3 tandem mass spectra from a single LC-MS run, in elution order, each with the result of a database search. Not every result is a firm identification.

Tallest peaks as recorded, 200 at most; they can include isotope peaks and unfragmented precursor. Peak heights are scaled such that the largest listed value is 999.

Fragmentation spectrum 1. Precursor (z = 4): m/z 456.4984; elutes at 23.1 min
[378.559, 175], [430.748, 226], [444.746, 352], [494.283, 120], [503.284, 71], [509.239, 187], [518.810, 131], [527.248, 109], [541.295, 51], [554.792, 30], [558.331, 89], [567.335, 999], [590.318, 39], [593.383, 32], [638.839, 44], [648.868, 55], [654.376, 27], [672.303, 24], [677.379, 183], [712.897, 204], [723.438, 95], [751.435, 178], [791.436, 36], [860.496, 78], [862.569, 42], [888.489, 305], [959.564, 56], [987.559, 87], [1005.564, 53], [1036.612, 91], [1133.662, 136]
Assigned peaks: 593.383: y5+, 862.569: y7+, 1036.612: y8+, 518.810: y8++, 1133.662: y9+, 567.335: y9++, 378.559: y9+++, 648.868: y10++, 677.379: y11++, 712.897: y12++, 527.248: b6+, 509.239: b6-H2O+, 672.303: b7-H2O+, 541.295: int(PC[Propionamide]IR), 751.435: int(PC[Propionamide]IRPI)
Likeliest peptide: AETPAGYPC[Propionamide]IRPIHVK
Confidence: 40%
Neutral mass: 1821.964 Da

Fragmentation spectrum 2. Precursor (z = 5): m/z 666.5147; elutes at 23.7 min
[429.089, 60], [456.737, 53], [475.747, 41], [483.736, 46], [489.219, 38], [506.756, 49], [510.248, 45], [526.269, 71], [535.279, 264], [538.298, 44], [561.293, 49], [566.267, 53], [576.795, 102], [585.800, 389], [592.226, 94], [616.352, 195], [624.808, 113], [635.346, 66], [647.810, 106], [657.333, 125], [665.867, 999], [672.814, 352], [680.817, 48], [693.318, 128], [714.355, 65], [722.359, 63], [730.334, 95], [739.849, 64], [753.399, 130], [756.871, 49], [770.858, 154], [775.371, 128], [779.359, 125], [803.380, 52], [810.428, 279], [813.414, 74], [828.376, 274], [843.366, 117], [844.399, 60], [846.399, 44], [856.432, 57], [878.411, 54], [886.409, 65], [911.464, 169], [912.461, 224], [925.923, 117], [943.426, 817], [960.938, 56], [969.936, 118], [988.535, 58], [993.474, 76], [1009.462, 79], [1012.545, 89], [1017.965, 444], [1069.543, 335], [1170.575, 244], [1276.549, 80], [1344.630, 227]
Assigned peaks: 616.352: y5+, 753.399: y6+, 810.428: y7+, 911.464: y8+, 506.756: y9++, 1069.543: y10+, 535.279: y10++, 1170.575: y11+, 585.800: y11++, 1344.630: y12+, 672.814: y12++, 722.359: y13++, 844.399: y15++, 925.923: y16++, 1017.965: y18++, 647.810: b12++, 739.849: b14++, 943.426: b17++, 526.269: y10-H2O++, 576.795: y11-H2O++, 770.858: y14-H2O++, 960.938: y17-NH3++, 1009.462: y18-NH3++, 592.226: int(PSYED)
Likeliest peptide: TEVGYSHGIVHNPSYEDVC[Propionamide]TGTTGHNEVVR
Confidence: 40%
Neutral mass: 3327.537 Da

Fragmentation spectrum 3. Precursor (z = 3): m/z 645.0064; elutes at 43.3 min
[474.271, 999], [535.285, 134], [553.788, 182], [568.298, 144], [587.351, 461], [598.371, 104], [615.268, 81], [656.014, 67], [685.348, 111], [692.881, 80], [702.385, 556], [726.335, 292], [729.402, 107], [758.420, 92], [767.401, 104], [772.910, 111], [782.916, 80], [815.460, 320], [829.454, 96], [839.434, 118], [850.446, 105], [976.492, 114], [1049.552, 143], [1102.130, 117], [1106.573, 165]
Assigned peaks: 474.271: y4+, 587.351: y5+, 726.335: y6+, 839.434: y7+, 1049.552: y9+, 772.910: y14-H2O++, 829.454: y15-H2O++
Likeliest peptide: DAALNAIQSPLLDIGIER + an aluminium ion in place of three protons (+23.958 Da) (site open)
Confidence: 40%
Neutral mass: 1931.997 Da

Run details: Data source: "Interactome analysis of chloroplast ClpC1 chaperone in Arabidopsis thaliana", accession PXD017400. The sample analysed here came from Arabidopsis thaliana. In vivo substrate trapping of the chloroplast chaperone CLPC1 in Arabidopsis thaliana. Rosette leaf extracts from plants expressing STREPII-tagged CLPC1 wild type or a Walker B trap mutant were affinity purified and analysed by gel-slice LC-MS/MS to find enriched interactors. Experimental condition: material: rosette leaf, StrepTactin affinity eluate. Protease used: trypsin. Spectra were acquired on Q Exactive.